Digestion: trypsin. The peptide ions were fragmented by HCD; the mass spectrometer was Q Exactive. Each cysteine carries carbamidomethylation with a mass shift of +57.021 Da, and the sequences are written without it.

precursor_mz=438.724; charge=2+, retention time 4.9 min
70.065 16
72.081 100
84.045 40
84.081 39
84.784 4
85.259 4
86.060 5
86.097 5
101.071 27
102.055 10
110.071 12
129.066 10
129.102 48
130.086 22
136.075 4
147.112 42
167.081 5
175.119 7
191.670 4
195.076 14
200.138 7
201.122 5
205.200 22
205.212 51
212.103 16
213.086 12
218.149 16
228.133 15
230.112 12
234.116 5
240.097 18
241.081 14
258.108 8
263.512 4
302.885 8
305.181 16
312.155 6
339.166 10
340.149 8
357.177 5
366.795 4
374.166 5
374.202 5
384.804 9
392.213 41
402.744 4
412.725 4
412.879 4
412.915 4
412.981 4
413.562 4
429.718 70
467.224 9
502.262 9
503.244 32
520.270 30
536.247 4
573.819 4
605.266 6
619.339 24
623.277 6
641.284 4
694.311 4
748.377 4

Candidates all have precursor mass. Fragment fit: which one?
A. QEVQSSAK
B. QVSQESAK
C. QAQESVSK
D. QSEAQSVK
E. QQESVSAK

Answer: A

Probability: 99%
Ion assignments:
72.081  immonium V
84.045  immonium E-H2O
84.081  immonium K-NH3
101.071  a1
102.055  immonium E
129.102  y1-H2O
130.086  y1-NH3
147.112  y1
200.138  y2-H2O
201.122  y2-NH3
218.149  y2
228.133  int VQ
230.112  a2
240.097  b2-H2O
241.081  b2-NH3
258.108  b2
305.181  y3
339.166  b3-H2O
340.149  b3-NH3
357.177  b3
374.166  int QSSA
374.202  y4-H2O
392.213  y4
429.718  prec-H2O++
467.224  b4-H2O
502.262  y5-H2O
503.244  y5-NH3
520.270  y5
619.339  y6
641.284  b6-H2O
748.377  y7